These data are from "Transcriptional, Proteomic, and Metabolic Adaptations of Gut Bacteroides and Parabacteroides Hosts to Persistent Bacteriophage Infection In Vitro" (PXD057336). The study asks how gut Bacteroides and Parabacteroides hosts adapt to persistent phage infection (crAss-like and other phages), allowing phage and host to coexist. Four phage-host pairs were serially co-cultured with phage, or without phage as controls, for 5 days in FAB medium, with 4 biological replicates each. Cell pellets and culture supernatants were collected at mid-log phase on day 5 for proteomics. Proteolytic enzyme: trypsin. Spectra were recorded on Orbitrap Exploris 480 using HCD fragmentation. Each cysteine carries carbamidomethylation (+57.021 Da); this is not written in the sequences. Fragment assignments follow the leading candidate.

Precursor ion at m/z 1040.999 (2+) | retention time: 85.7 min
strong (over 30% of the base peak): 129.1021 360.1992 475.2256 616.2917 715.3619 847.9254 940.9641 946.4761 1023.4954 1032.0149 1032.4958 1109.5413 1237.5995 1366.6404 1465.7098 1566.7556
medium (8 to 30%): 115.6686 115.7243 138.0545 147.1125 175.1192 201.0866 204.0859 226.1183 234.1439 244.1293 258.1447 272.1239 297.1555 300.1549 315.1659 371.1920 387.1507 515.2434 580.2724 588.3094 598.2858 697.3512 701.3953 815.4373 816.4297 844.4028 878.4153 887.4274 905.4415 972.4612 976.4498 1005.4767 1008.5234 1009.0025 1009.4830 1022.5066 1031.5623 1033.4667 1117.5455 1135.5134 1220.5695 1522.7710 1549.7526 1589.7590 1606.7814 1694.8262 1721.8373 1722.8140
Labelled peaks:
175.1192	y1 +R
360.1992	y3 +NA
475.2256	y4 +D
588.3094	y5 +I
701.3953	y6 +L
815.4373	y7 +N
946.4761	y8 +M
1109.5413	y9 +Y
1237.5995	y10 +Q
1366.6404	y11 +E
1465.7098	y12 +V
1566.7556	y13 +T
847.9254	y14++ +K
905.4415	y15++ +D
940.9641	y16++ +A
1005.4767	y17++ +E
201.0866	b2 +AE
272.1239	b3 +A
387.1507	b4 +D
515.2434	b5 +K
616.2917	b6 +T
715.3619	b7 +V
844.4028	b8 +E
972.4612	b9 +Q
1606.7814	b14
1220.5695	y10-NH3
598.2858	b6-H2O
697.3512	b7-H2O
1589.7590	b14-NH3
244.1293	a3
1032.4958	parent-NH3++
315.1659	internal ADK
ID: AEADKTVEQYMNLIDNAR
How sure: firm, 99%
Other candidates: none close
Monoisotopic mass: 2079.9895 Da
Matched intensity: 68%